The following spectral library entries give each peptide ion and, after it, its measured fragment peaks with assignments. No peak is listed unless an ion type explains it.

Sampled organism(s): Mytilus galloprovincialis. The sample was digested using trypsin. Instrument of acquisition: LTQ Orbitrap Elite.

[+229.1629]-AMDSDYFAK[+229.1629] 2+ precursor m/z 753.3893
104.0529	28	imm(M)
120.0808	56	imm(F)
136.0756	64	imm(Y)
230.1700	999	tag ion
273.2122	156	a1
301.2073	290	b1
376.2752	304	y1
404.2541	44	a2
432.2471	126	b2
447.3126	215	y2
449.1361	34	MDSD internal
547.2748	427	b3
594.3809	211	y3
606.3124	33	a4
634.3075	34	b4
749.3337	858	b5
757.4446	305	y4
872.4738	30	y5
884.4040	183	a6
912.3962	301	b6
959.5026	212	y6
1031.4706	160	a7
1059.4658	236	b7
1074.5288	73	y7
1102.5055	25	a8
1130.4967	117	b8
1205.5663	100	y8
P(correct): 0.99